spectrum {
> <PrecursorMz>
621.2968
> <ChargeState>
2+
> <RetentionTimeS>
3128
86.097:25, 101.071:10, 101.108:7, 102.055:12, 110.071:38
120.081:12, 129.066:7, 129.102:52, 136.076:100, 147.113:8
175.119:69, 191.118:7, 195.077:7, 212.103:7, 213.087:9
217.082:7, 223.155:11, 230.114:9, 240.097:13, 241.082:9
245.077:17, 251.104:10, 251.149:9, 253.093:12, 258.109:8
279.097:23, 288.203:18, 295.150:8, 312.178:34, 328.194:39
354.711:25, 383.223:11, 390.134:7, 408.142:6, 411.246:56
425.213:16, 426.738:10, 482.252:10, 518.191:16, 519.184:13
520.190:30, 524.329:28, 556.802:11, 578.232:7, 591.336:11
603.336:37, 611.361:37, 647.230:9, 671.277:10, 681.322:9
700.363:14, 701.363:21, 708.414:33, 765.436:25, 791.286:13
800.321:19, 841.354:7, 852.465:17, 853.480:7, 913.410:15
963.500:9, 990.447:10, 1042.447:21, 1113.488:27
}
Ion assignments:
- 86.097: L/I immonium
- 101.108: a1
- 102.055: E immonium
- 136.076: Y immonium
- 175.119: y1
- 425.213: y3
- 671.277: y5
- 800.321: y6
- 913.410: y7
- 1042.447: y8
- 1113.488: y9
ID: KAEIEMDYSR
Conf.: secure
Modifications: none
Calculated mass: 1240.5758 Da
Precursor error: +2.6 ppm
Species: Mus musculus
Measured neutral mass: 1240.579 Da
Residues whose order the peaks leave open: M6-D7, Y8-S9

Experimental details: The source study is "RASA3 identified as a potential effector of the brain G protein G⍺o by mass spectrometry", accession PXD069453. Material from Mus musculus was analysed. Sample details: material: whole brain lysate immunoprecipitate; treatment: anti-Gαo IP, GDP; dose: 100 µM nucleotide; extract: gel plug in-gel tryptic digest. For digestion, trypsin was used. Mass spectrometer: Q Exactive Plus. Fragmentation method: HCD.